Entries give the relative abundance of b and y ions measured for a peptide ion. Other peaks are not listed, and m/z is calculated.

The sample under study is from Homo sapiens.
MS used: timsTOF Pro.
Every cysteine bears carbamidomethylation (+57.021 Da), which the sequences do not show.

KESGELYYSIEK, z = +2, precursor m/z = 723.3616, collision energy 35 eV
258.1448 515 b2+
276.1554 402 y2+
345.1768 57 b3+
389.2395 690 y3+
402.1983 201 b4+
476.2715 999 y4+
531.2409 247 b5+
639.3348 566 y5+
644.3250 608 b6+
802.3981 484 y6+
807.3883 293 b7+
915.4822 258 y7+
970.4517 155 b8+
1057.4836 360 b9+
1101.5463 57 y9+
1170.5677 51 b10+
1188.5782 258 y10+
1299.6104 124 b11+
1317.6208 283 y11+

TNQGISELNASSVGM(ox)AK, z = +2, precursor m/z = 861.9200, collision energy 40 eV
344.1565 752 b3+
365.1853 999 y3+
401.1779 456 b4+
422.2068 617 y4+
514.2620 123 b5+
601.2940 641 b6+
608.3073 481 y6+
695.3392 567 y7+
730.3366 592 b7+
766.3763 938 y8+
843.4207 284 b8+
880.4193 715 y9+
957.4636 259 b9+
993.5034 296 y10+
1028.5007 345 b10+
1209.5780 814 y12+
1358.6547 284 b14+
1379.6835 247 y14+

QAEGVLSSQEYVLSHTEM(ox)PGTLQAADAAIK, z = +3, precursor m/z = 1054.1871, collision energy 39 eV
329.1456 650 b3+
402.2711 682 y4+
485.2354 619 b5+
501.2849 555 y10++
588.3351 714 y6+
598.3195 840 b6+
659.3723 174 y7+
787.4308 650 y8+
835.4144 951 y16++
878.9304 856 y17++
900.4421 159 b9+
985.0066 571 y19++
1003.4622 999 b18++
1066.5382 602 y20++
1131.0232 159 b21++
1155.6368 444 y12+
1187.5652 919 b22++
1195.0889 174 y22++
1238.6049 587 y23++
1282.1208 365 y24++
1338.6628 761 y25++
1416.7079 698 y27++
1481.2291 491 y28++
1516.7477 539 y29++

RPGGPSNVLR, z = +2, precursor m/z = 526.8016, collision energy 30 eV
288.2030 346 y2+
368.2041 606 b4+
387.2714 446 y3+
465.2568 180 b5+
501.3144 420 y4+
552.2889 546 b6+
588.3464 293 y5+
666.3318 946 b7+
685.3992 186 y6+
742.4206 500 y7+
765.4002 280 b8+
799.4421 639 y8+
878.4843 999 b9+
896.4948 746 y9+

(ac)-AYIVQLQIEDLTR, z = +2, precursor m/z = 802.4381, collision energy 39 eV
276.1666 347 y2+
277.1183 805 b2+
389.2507 241 y3+
390.2024 999 b3+
489.2708 488 b4+
504.2776 294 y4+
617.3293 288 b5+
633.3203 823 y5+
730.4134 376 b6+
746.4043 588 y6+
858.4720 611 b7+
874.4629 417 y7+
987.5469 511 y8+
1115.6055 417 y9+
1214.6740 200 y10+
1327.7579 65 y11+